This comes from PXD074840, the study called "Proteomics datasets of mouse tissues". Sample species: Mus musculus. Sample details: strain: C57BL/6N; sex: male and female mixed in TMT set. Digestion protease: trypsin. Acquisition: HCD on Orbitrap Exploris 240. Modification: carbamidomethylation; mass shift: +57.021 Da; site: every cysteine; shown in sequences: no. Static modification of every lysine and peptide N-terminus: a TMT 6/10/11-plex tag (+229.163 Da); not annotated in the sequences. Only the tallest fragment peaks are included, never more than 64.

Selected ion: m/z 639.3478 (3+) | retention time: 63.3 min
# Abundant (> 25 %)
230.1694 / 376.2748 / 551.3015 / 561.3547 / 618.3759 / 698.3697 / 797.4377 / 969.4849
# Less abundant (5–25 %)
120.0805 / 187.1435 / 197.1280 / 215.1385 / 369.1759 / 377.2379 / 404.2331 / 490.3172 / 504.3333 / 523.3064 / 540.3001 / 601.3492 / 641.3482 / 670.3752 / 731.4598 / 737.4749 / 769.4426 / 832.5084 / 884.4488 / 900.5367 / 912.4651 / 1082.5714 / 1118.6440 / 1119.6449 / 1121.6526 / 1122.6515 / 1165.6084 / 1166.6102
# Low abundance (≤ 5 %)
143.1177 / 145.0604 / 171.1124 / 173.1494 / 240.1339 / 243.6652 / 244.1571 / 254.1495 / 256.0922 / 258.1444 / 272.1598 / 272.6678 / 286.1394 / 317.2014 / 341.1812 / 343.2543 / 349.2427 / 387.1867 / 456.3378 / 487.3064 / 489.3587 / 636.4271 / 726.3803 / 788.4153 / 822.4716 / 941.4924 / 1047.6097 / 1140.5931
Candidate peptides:
#1 YFWTGLSDVQNK, probability 0.98
Formula: C84[13C]8H136N18[15N]2O24 | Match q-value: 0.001 | From protein: Macrophage mannose receptor 1 (Mrc1, Q61830) | Position in protein: 562-573 | Protein's organism: Mus musculus | Precursor neutral mass: 1915.022 Da | Residues the ladder does not order: Y1-F2, T4-G5, L6-V9
Ion assignments: {"imm F": 120.0805, "cleaved tag": 230.1694, "int(GLS-H2O)": 240.1339, "int(TGL-H2O)": 254.1495, "int(GLS)": 258.1444, "int(TGL)": 272.1598, "y_1": 376.2748, "y_2": 490.3172, "b_2": 540.3001, "y_3-NH3": 601.3492, "y_3": 618.3759, "b_3": 726.3803, "b_5": 884.4488}
Further peaks fit a co-eluting peptide: SSFFVNGLTLGGQK (3+), giving b_2 404.2331, y_2 504.3333, b_3 551.3015, y_3 561.3547, b_4 698.3697, y_5 731.4598, b_5 797.4377, y_6 832.5084